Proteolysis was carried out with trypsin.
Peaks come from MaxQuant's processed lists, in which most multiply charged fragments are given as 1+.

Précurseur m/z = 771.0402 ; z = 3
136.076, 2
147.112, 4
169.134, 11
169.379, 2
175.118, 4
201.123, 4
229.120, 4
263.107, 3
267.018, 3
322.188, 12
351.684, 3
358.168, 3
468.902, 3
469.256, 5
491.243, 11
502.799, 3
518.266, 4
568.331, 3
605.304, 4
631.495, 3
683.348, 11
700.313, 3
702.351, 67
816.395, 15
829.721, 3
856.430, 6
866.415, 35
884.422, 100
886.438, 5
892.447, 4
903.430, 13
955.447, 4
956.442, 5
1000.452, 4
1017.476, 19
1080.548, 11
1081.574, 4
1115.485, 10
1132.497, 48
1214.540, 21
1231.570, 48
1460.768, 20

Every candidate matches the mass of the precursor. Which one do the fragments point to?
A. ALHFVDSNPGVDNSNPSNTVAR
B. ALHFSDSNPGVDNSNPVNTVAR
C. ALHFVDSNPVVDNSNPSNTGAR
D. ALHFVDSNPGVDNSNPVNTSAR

C
Match counts for b and y ions: 7 for A, 3 for B, 17 for C and 7 for D.

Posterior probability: 99%
Fragment assignments: y1 (175.118), y5 (518.266), y6 (605.304), y7 (702.351), y7 2+ (351.684), y8 (816.395), y9 (903.430), y10 (1017.476), y11 (1132.497), y12 (1231.570), b3 (322.188), b4 (469.256), b5 (568.331), b6 (683.348), b8 (884.422), b9 2+ (491.243), b10 (1080.548), y10-NH3 (1000.452), y11-NH3 (1115.485), y12-NH3 (1214.540), b8-H2O (866.415), a8 (856.430)